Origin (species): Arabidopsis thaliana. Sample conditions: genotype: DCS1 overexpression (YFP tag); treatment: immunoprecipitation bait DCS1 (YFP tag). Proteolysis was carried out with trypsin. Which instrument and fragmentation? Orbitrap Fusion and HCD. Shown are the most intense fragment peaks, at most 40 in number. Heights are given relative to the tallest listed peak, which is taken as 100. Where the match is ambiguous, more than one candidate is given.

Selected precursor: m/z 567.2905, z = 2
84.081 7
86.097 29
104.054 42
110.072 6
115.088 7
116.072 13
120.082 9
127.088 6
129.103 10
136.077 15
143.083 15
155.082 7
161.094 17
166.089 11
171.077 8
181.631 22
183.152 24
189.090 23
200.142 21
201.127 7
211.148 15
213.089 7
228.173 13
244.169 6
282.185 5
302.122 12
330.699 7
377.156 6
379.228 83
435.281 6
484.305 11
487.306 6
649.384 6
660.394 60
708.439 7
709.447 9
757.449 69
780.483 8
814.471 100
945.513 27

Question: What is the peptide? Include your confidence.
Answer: STMGPPQRIF
Probability: 99%

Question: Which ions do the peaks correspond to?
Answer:
y7+ 814.471
y6++ 379.228
y6+ 757.449
y5+ 660.394
imm. M 104.054
imm. L/I 86.097
y8+ 945.513
b2+ 189.090
a2+ 161.094
b3-H2O+ 302.122
y1+ 166.089
imm. F 120.082
b2-H2O+ 171.077
y5++ 330.699
internal GP 155.082
internal GP-CO 127.088
y3+ 435.281
b4+ 377.156

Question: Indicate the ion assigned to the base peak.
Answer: The peak at m/z 814.471 is the ion y7+, which here means the last 7 residues (GPPQRIF), charge 1+.

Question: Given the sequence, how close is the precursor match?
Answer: Theoretical m/z = 567.2922, thus error = -3.1 ppm.